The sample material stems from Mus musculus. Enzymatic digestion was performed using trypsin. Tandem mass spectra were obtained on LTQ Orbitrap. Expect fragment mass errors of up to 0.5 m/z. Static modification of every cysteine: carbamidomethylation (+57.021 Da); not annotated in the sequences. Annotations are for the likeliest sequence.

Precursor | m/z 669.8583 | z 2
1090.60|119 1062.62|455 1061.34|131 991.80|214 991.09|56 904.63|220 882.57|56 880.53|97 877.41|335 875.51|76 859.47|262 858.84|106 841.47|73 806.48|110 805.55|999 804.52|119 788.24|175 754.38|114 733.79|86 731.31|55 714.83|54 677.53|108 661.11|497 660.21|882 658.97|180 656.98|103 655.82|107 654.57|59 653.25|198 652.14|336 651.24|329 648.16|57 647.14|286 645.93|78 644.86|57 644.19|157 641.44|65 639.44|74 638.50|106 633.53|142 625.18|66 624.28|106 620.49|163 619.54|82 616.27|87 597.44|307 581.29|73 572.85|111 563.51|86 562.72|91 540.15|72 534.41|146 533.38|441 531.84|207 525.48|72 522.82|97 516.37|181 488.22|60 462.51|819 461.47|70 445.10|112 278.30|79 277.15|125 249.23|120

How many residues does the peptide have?
Residues: 13.

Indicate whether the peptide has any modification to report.
Yes. Present: a heavy SILAC label on R13.

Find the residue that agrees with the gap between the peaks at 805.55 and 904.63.
The spacing comes out at 99.08. That corresponds to valine (V), residue mass 99.07.

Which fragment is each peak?
462.51 is y4+, 533.38 is y5+, 620.49 is y6+, 677.53 is y7+, 805.55 is y8+, 904.63 is y9+, 991.80 is y10+, 1062.62 is y11+, 531.84 is y11++, 277.15 is b2+, 877.41 is b9+, 859.47 is b9-H2O+, 249.23 is a2+, 516.37 is b5-H2O+ or y5-NH3+

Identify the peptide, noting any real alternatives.
YIASVQGSAPSPR(+6)
Estimated probability: 99%
Close rivals: none